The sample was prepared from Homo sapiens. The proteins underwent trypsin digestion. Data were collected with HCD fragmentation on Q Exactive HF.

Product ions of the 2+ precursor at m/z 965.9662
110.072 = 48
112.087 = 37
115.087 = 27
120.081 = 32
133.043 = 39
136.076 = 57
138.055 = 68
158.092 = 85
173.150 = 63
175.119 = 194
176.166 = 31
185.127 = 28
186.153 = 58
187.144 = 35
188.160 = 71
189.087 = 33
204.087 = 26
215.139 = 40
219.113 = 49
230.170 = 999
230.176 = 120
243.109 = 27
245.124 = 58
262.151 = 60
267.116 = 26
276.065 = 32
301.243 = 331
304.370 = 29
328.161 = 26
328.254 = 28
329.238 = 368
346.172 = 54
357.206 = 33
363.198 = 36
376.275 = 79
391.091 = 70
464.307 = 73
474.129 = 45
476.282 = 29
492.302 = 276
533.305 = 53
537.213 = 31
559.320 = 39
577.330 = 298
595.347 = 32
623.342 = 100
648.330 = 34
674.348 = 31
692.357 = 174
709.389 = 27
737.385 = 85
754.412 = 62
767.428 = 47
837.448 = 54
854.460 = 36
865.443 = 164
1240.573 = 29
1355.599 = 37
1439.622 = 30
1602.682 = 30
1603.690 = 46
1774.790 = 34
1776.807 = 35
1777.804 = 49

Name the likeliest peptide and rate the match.
* (tmt)-VYMNQVC(cam)DDTITSR (confidence 99%)

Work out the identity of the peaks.
175.119 (y1), 262.151 (y2), 363.198 (y3), 476.282 (y4), 577.330 (y5), 692.357 (y6), 1439.622 (y12), 1602.682 (y13), 329.238 (b1), 492.302 (b2), 623.342 (b3), 737.385 (b4), 865.443 (b5), 158.092 (y1-NH3), 245.124 (y2-NH3), 346.172 (y3-NH3), 559.320 (y5-H2O), 674.348 (y6-H2O), 301.243 (a1), 464.307 (a2), 595.347 (a3), 709.389 (a4), 837.448 (a5), 187.144 (int. TI-CO), 189.087 (int. TS), 215.139 (int. TI), 243.109 (int. NQ), 276.065 (int. C(cam)D), 391.091 (int. C(cam)DD), 537.213 (int. YMNQ), 112.087 (imm R-NH3), 133.043 (imm C(cam)), 136.076 (imm Y), 230.170 (intact tag), 1603.690 (y13 M+1)

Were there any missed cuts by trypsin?
No missed sites.

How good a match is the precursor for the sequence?
From the calculated m/z, 965.9636, an error of +2.6 ppm follows.

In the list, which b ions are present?
b1, b2, b3, b4 and b5.